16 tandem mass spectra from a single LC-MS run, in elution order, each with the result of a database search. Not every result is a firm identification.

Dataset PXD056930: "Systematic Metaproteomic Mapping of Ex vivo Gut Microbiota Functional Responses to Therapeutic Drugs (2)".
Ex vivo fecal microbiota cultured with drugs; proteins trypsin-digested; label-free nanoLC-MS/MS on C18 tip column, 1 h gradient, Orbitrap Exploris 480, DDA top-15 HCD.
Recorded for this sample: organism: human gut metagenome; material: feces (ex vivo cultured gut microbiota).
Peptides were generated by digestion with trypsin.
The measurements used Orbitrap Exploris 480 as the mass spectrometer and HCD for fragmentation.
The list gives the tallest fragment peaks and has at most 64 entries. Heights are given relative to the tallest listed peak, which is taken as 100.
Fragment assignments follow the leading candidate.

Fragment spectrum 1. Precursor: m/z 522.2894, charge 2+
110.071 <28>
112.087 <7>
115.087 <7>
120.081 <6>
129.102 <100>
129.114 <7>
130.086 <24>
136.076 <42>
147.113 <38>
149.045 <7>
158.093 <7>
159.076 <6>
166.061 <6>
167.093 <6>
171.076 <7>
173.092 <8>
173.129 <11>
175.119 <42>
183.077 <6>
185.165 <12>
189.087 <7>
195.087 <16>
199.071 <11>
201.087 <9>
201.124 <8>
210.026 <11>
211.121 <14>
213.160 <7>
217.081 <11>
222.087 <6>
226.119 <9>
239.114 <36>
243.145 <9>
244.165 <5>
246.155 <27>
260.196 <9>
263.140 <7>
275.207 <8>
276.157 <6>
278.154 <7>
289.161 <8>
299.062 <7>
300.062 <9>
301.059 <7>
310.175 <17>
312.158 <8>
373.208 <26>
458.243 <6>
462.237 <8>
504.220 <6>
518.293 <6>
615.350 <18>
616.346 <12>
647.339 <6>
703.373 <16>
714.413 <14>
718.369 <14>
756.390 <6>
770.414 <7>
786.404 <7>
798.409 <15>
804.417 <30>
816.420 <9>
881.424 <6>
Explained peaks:
129.10: y(1)-H2O
130.09: y(1)-NH3
147.11: y(1)
189.09: a(2)
199.07: b(2)-H2O
217.08: b(2)
276.16: y(2)
312.16: b(3)-H2O
373.21: y(3)
615.35: y(5)
714.41: y(6)
Likeliest peptide: ESLVNKPEK (prob. 0.99)

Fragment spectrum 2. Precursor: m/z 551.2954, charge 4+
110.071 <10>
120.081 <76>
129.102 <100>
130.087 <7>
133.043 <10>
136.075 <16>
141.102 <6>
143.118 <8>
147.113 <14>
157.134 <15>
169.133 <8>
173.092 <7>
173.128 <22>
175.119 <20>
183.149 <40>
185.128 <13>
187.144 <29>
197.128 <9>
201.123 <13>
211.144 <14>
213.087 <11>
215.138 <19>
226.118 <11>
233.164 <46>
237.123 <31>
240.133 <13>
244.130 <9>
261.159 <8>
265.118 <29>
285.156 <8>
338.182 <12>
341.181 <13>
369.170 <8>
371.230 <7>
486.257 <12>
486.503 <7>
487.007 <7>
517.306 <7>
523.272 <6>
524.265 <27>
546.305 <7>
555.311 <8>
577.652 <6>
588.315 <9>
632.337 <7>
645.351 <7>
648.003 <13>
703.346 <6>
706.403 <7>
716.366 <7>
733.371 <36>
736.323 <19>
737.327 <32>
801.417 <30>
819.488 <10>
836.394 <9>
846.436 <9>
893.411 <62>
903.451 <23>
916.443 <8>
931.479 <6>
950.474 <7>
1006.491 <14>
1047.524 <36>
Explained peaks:
120.08: imm F
129.10: y(1)-H2O
130.09: y(1)-NH3
147.11: y(1)
233.16: a(2)
261.16: b(2)
341.18: b(6)-NH3++
486.26: y(18)++++
486.50: y(18)++++ iso1
524.27: y(10)++
555.31: internal PVTEK
588.32: y(11)++
648.00: y(18)+++
733.37: y(7)-NH3
801.42: y(15)++
950.47: y(9)
1047.52: y(10)
Likeliest peptide: IFPDKPVTEKPAETR(me)MGSGK (prob. 0.20) / IFPDKPVTEKPAE(me)TRMGSGK (prob. 0.15)

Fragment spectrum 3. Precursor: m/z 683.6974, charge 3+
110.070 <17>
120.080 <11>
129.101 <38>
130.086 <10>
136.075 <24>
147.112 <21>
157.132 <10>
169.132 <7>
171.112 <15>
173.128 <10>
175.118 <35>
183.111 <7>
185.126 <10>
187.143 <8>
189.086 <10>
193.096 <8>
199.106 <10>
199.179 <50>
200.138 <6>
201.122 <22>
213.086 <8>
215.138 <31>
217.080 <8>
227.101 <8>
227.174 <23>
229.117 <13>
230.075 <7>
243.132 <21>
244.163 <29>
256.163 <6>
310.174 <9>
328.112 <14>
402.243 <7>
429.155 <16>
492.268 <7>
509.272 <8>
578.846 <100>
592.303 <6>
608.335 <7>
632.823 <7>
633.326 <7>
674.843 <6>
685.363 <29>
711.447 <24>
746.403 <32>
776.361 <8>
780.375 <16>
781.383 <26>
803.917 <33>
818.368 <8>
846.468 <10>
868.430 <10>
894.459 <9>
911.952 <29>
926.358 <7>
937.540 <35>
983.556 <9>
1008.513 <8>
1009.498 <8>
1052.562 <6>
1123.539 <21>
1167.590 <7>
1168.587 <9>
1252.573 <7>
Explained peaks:
136.08: imm Y
175.12: y(1)
199.18: a(2)
200.14: y(3)-NH3++
227.17: b(2)
578.85: y(10)++
746.40: y(13)++
803.92: y(14)++
868.43: y(15)++
911.95: y(16)++
1252.57: b(11)
Likeliest peptide: LLSEN(deam)GYDPVYGARPLKR (prob. 0.90)

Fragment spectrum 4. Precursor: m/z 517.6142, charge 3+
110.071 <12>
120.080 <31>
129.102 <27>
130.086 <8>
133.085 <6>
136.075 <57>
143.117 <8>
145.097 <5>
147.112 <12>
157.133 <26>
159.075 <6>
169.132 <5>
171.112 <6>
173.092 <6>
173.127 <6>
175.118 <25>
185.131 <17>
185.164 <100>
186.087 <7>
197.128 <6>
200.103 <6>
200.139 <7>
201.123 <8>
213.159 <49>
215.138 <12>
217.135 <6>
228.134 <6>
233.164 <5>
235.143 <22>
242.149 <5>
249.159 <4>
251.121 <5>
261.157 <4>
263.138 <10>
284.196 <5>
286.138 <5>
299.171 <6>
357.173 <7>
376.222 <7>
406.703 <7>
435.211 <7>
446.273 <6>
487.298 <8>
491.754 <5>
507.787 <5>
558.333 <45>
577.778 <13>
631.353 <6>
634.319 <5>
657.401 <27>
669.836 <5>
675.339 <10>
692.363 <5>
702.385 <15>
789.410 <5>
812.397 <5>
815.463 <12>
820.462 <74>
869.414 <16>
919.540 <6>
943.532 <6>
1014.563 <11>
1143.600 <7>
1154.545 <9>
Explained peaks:
110.07: imm H
175.12: y(1)
185.16: a(2)
213.16: b(2)
242.15: internal AIG
284.20: b(3)
286.14: internal IGD
357.17: internal AIGD
406.70: y(7)++
435.21: y(8)++
446.27: y(4)
491.75: y(9)++
577.78: y(11)++
634.32: y(12)++
669.84: y(13)++
675.34: y(6)
812.40: y(7)
869.41: y(8)
1154.55: y(11)
Likeliest peptide: VLAIGDIGHNDSIAR (prob. 0.99)

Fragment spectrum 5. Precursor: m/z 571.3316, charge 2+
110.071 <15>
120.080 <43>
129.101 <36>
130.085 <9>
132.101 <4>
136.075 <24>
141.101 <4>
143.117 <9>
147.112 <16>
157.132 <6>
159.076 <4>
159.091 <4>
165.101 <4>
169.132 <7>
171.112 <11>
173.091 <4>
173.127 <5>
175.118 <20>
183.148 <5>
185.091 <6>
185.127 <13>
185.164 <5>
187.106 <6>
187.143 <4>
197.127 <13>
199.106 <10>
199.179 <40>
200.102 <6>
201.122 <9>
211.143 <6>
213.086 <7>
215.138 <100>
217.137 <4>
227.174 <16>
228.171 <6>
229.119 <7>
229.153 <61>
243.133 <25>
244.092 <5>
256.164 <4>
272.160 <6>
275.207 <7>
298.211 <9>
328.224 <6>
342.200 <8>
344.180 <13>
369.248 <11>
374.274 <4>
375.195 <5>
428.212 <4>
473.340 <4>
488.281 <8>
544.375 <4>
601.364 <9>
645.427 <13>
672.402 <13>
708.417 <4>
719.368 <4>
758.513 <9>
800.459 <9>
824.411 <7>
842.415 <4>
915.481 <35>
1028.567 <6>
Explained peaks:
175.12: y(1)
199.18: a(2)
227.17: b(2)
298.21: internal ALL
342.20: b(3)
369.25: internal ALLA
375.20: y(3)
428.21: internal LDQA
488.28: y(4)
601.36: y(5)
672.40: y(6)
800.46: y(7)
915.48: y(8)
1028.57: y(9)
Likeliest peptide: LLDQALLAER (prob. 0.99)

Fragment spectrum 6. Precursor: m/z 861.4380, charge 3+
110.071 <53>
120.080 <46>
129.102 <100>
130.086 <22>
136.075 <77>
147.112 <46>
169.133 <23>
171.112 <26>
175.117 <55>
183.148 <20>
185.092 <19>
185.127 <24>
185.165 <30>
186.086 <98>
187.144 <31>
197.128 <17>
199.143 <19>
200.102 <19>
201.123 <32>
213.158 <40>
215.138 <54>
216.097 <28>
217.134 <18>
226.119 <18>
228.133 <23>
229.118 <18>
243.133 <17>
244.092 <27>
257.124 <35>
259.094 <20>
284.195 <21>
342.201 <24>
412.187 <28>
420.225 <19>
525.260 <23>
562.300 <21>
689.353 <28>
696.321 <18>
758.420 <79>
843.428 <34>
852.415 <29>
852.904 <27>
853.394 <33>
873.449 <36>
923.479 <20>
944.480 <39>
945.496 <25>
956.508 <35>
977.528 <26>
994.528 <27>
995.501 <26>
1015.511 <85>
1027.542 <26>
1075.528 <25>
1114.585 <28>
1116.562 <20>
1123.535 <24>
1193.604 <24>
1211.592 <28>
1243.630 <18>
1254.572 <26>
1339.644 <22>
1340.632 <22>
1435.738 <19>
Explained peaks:
129.10: y(1)-H2O
130.09: y(1)-NH3
147.11: y(1)
186.09: b(2)
201.12: y(2)-NH3
257.12: b(3)
420.23: y(4)
562.30: y(6)
758.42: y(8)
873.45: y(9)
944.48: y(10)
994.53: b(10)
1015.51: y(11)
1114.59: y(12)
1243.63: y(13)
Likeliest peptide: GQAPVNKDLATNEEVAADPVAAAMAK at M+1 (prob. 0.80) / GQAPVNKDLATN(deam)EEVAADPVAAAMAK (prob. 0.15)

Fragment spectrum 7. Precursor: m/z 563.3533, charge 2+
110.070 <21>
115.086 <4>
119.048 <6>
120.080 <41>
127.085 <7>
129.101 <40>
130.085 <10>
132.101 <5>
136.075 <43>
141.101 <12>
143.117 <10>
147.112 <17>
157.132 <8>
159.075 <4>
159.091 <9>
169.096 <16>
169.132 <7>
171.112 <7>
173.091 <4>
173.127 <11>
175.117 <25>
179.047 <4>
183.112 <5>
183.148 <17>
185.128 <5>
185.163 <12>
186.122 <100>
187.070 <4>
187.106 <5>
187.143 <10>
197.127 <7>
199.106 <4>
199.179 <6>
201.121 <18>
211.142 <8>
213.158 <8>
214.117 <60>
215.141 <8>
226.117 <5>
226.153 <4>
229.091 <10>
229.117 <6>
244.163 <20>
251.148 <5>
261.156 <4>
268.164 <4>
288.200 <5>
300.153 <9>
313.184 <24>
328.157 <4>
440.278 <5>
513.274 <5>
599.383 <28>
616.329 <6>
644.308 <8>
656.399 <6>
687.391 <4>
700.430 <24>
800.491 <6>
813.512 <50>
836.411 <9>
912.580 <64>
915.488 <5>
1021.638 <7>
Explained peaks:
171.11: internal TP-CO
175.12: y(1)
185.16: internal VL-CO
186.12: a(2)
199.11: internal TP
213.16: internal VL
214.12: b(2)
288.20: y(2)
300.15: internal TPT
313.18: b(3)
599.38: y(5)
700.43: y(6)
813.51: y(7)
912.58: y(8)
Likeliest peptide: NVVLTPTILR (prob. 0.99)

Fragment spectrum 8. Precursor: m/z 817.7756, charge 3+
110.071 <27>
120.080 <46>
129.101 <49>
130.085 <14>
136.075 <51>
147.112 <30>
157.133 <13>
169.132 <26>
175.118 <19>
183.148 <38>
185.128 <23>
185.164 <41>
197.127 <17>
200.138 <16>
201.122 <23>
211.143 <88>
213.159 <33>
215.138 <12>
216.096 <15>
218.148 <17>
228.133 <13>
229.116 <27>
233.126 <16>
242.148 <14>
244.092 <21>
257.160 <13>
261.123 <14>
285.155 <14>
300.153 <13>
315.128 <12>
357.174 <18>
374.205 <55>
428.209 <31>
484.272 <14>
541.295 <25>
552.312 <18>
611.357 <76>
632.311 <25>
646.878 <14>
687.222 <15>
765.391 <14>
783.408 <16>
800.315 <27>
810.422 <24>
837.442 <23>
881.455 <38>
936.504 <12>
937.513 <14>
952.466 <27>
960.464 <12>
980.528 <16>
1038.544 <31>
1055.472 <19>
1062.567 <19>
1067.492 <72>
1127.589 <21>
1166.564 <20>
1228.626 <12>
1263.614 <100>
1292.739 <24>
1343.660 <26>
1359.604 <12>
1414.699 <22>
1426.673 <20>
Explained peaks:
110.07: imm H
120.08: imm F
129.10: y(1)-H2O
130.09: y(1)-NH3
147.11: y(1)
157.13: a(2)
185.13: b(2)
228.13: internal GGI
242.15: internal GIA
285.16: internal GGGI
300.15: b(3)
315.13: internal ADQ
357.17: internal DQL
428.21: b(4)
541.30: b(5)
810.42: y(8)
881.46: y(9)
980.53: y(10)
1127.59: y(11)
1228.63: y(12)
1343.66: y(13)
1414.70: y(14)
Likeliest peptide: IADQLIVGGGIAN(deam)TFVAAQGHNVGK (prob. 0.95)

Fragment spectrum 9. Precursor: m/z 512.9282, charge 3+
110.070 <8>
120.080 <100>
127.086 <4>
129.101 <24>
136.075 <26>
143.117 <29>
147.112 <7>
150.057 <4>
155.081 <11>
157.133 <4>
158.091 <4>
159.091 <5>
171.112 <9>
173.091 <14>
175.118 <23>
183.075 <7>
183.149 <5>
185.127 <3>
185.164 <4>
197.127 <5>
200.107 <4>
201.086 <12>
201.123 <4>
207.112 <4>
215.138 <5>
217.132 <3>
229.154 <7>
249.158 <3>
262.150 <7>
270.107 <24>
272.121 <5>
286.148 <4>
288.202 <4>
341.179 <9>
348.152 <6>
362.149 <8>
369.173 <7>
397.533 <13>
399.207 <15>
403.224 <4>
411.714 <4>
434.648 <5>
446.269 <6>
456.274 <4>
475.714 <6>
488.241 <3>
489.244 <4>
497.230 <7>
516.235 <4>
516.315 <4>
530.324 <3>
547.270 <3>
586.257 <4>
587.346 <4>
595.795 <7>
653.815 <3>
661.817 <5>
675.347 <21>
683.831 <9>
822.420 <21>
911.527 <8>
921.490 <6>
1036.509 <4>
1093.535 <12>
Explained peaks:
143.12: a(2)
158.09: y(1)-NH3
171.11: b(2)
175.12: y(1)
286.15: y(2)-H2O
369.17: b(4)-NH3
403.22: y(3)
489.24: y(13)+++
516.32: y(4)
587.35: y(5)
683.83: y(12)++
Likeliest peptide: AVTNVAELNALVER and a calcium ion in place of two protons (+37.947 Da), position not fixed by the fragments (prob. 0.40)

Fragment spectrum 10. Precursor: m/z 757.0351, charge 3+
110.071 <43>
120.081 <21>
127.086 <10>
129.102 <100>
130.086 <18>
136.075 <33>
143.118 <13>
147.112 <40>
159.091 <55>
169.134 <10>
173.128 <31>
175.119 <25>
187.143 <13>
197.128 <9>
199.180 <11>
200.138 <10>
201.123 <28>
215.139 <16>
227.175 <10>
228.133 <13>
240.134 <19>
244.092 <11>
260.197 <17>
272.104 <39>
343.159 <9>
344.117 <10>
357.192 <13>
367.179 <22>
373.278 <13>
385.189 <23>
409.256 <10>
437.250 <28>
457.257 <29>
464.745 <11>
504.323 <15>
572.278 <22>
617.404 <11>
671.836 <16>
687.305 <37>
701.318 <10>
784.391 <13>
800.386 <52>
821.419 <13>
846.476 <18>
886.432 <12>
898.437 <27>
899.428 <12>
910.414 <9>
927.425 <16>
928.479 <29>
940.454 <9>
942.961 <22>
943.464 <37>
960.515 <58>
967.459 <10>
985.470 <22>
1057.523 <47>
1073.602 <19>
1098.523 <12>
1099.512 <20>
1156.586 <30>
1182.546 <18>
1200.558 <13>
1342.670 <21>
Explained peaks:
159.09: imm W
175.12: y(1)
272.10: b(2)
357.19: a(3)
367.18: b(3)-H2O
385.19: b(3)
457.26: y(4)
464.75: y(8)++
572.28: y(5)
671.84: y(11)++
687.31: y(6)
800.39: y(7)
821.42: y(14)++
899.43: a(8)
927.43: b(8)
928.48: y(8)
942.96: y(16)++
943.46: y(16)++ iso1
1057.52: y(9)
1156.59: y(10)
1342.67: y(11)
Likeliest peptide: C(pyrocam)KINEEGIWVEKLDDNPAR (prob. 0.75)

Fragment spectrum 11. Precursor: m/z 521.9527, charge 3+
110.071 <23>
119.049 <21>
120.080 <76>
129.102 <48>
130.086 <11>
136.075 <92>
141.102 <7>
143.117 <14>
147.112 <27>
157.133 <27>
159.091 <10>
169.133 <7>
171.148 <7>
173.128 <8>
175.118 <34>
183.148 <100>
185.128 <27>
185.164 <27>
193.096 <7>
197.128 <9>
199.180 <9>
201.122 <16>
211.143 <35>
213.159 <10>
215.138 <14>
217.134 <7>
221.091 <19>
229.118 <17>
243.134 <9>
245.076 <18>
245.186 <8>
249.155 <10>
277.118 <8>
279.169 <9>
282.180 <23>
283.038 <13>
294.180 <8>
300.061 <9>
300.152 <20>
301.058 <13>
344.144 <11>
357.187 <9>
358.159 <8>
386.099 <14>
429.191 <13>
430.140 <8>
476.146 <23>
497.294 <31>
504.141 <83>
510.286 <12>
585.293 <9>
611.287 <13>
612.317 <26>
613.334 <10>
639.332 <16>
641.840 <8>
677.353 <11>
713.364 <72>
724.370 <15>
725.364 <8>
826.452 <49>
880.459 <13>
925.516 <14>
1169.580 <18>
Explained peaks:
110.07: imm H
175.12: y(1)
183.15: a(2)
211.14: b(2)
249.16: y(4)++
282.18: b(3)
300.15: internal ALD
344.14: internal DEV
357.19: y(6)++
358.16: internal LDE
497.29: y(4)
510.29: b(5)
585.29: y(10)++
612.32: y(5)
639.33: b(6)
641.84: y(11)++
677.35: y(12)++
713.36: y(6)
826.45: y(7)
925.52: y(8)
1169.58: y(10)
Likeliest peptide: PIALDEVITDGHKR (prob. 0.99)

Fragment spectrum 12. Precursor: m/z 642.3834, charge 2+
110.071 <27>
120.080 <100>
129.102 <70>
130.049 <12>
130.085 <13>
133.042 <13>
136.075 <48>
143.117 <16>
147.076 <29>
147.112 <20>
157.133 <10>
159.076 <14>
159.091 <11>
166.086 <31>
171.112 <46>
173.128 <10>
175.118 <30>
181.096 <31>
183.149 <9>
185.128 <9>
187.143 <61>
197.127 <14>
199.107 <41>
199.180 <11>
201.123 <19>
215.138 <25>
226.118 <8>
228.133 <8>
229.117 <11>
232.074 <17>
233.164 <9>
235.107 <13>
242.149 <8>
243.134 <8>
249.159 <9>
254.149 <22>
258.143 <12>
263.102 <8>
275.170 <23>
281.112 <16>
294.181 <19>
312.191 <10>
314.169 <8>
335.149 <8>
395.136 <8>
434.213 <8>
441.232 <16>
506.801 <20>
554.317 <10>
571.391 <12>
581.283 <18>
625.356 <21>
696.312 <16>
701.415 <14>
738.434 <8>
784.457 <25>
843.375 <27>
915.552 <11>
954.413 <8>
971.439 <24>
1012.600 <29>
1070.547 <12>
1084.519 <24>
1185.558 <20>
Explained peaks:
130.05: y(1)-NH3
147.08: y(1)
159.08: b(2)
254.15: b(3)-H2O
258.14: y(2)-NH3
275.17: y(2)
506.80: y(9)++
701.42: y(6)
915.55: y(8)
1012.60: y(9)
Likeliest peptide: ASLPTIELALKQ (prob. 0.90)

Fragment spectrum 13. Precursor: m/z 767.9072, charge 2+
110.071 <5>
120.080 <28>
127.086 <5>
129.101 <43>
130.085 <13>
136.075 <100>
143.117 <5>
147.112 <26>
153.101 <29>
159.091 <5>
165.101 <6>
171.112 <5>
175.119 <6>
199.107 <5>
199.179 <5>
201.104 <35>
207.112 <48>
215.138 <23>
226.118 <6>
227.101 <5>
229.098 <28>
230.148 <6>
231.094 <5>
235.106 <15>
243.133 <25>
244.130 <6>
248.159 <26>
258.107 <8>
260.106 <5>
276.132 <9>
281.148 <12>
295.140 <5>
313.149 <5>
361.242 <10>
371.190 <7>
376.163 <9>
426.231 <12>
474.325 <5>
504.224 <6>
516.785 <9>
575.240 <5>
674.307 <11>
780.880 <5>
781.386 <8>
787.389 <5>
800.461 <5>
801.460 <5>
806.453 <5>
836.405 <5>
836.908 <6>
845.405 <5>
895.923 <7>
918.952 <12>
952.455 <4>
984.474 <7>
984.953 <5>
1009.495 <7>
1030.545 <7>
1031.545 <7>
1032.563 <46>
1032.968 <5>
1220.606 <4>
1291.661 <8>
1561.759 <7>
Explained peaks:
120.08: imm F
129.10: y(1)-H2O
130.09: y(1)-NH3
147.11: y(1)
215.14: a(2)
243.13: b(2)
258.11: internal EAG
260.11: internal AGM
371.19: b(4)
516.79: y(9)++
575.24: internal PESFN
674.31: internal PESFNV
1032.56: y(9)
1291.66: y(12)
Likeliest peptide: IEAGMPESFNVLVK at M+1 (prob. 0.70)

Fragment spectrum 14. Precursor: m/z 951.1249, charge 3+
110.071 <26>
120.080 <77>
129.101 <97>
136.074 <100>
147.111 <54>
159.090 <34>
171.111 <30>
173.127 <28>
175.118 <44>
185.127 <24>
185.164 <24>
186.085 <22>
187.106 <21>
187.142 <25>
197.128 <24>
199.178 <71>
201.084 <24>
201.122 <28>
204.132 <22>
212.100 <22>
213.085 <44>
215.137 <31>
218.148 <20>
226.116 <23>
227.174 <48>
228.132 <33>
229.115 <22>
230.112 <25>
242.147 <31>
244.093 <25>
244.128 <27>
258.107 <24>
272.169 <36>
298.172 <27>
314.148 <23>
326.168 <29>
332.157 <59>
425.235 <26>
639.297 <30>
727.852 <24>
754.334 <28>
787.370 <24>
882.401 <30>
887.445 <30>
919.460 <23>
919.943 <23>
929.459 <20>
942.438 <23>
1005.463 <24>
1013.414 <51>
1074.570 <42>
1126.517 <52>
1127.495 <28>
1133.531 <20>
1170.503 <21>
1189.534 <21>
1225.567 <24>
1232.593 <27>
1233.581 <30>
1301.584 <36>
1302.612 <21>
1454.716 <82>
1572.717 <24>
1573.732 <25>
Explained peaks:
129.10: y(1)-H2O
136.07: imm Y
147.11: y(1)
187.14: a(2)
197.13: b(2)-H2O
215.14: b(2)
226.12: internal TAA-H2O
244.13: internal TAA
298.17: b(3)-H2O
326.17: internal LPD
425.24: internal PDIV
639.30: y(5)
754.33: y(6)
882.40: y(7)
1013.41: y(8)
1126.52: y(9)
1170.50: b(12)-H2O
1225.57: y(10)
1301.58: b(13)
Likeliest peptide: LTTAANAGDYSTLPDIVLMQDNSYQK + a sodium ion in place of a proton (+21.982 Da) (site open) (prob. 0.40)

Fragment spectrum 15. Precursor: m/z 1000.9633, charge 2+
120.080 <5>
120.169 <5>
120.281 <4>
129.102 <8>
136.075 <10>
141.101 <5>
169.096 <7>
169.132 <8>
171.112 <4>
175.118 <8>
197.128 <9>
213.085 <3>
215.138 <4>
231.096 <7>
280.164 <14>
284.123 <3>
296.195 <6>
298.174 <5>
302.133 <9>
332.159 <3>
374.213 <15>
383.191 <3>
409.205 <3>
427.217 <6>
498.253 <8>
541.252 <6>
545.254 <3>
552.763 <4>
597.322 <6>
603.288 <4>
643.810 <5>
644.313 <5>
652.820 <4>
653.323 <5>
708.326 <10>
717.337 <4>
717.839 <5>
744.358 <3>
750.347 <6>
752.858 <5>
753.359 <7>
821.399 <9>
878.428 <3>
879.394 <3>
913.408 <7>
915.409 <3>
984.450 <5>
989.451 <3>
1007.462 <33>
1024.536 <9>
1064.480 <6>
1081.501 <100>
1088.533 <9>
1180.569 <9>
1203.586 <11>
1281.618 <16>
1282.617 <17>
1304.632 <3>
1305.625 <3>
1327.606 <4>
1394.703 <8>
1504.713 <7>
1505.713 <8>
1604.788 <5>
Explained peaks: nothing assigned
Likeliest peptide: no reliable match

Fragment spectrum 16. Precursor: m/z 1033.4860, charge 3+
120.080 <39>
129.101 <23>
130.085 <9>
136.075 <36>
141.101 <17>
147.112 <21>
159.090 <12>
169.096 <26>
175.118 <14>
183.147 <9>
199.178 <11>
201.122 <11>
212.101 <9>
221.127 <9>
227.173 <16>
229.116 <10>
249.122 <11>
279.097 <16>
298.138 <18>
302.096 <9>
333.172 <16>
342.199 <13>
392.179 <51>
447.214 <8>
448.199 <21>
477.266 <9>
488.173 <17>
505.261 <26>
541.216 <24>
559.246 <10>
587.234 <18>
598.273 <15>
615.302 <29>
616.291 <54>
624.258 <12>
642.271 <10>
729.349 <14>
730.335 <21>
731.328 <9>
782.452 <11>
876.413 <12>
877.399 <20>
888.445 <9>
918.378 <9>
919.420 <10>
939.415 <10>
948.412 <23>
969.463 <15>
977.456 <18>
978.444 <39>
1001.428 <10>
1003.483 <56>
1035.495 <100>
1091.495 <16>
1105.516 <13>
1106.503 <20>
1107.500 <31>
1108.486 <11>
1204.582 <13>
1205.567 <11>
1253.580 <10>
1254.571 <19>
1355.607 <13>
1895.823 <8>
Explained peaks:
120.08: imm F
129.10: y(1)-H2O
130.09: y(1)-NH3
136.08: imm Y
141.10: internal PA-CO
147.11: y(1)
159.09: imm W
169.10: internal PA
199.18: internal LL-CO
201.12: internal DL-CO
212.10: internal NP
221.13: internal TF-CO
227.17: internal LL
229.12: internal DL
249.12: internal TF
279.10: b(2)
298.14: internal PAE
302.10: internal N(deam)GE
333.17: y(3)
342.20: internal DLL
392.18: b(3)
448.20: y(4)
477.27: a(4)
505.26: b(4)
598.27: y(6)-H2O
616.29: y(6)
730.34: y(7)
877.40: y(8)
939.42: y(18)-H2O++
948.41: y(18)++
978.44: y(9)
1107.50: y(10)
1254.57: y(11)
1355.61: y(12)
1895.82: y(18)
Likeliest peptide: YDLLINGEWVPAEGGETFETFNPAN(deam)GEK (prob. 0.80) / YDLLIN(deam)GEWVPAEGGETFETFNPANGEK (prob. 0.10)